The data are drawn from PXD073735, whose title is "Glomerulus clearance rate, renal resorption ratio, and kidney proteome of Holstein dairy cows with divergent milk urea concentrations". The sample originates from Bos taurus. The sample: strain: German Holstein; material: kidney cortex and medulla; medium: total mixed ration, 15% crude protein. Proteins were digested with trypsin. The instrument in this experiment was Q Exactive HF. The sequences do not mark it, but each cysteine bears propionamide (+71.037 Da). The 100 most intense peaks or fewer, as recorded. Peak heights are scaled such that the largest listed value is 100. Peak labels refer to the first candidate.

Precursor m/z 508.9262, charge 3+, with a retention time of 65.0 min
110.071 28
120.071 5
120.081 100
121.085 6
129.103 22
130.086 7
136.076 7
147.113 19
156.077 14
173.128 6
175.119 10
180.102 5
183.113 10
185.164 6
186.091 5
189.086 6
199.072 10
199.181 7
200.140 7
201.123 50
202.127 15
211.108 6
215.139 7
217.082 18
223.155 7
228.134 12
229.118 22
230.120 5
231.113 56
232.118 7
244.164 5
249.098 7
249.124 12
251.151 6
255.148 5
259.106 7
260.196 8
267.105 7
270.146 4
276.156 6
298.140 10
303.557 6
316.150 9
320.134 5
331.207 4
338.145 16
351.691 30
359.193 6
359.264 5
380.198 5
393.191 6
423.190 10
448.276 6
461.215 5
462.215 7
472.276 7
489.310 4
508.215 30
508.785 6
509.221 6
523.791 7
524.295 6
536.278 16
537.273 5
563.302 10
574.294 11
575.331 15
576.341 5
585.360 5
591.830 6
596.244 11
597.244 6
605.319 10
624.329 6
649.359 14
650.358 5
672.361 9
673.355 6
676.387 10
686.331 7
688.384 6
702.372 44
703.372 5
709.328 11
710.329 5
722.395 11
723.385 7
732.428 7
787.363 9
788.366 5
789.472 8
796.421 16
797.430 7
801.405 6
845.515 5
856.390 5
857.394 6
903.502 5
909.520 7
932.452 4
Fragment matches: 147.113 = y1 +K; 276.156 = y2 +E; 423.190 = y3 +M(+15.99); 536.278 = y4 +L; 649.359 = y5 +I; 605.319 = y10^2; 229.118 = b2 +DL; 316.150 = b3 +S; 129.103 = y1-H2O; 130.086 = y1-NH3; 359.193 = y3-CH4SO; 472.276 = y4-CH4SO; 585.360 = y5-CH4SO; 211.108 = b2-H2O; 298.140 = b3-H2O; 201.123 = a2; 136.076 = imm Y; 202.127 = a2 M+1; 230.120 = b2 M+1; 650.358 = y5 M+1
First choice: DLSTPAQYILM(+15.99)EK
Est. probability: 0.99
Mods: oxidation on M11; Error: +1.7 ppm; Share of listed intensity explained: 23%; Bonds covered: 7 of 12; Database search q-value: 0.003; Protein match: Ras-related protein Rab-34 (RAB34, A0A3Q1LX70); Location: 170-182; Organism: Bos taurus; Observed mass: 1523.757 Da
Likely co-fragmented peptide: LNILDTLSK/2 at m/z 508.80, with 228.134 = b2; 448.276 = y4; 563.302 = y5; 676.387 = y6; 789.472 = y7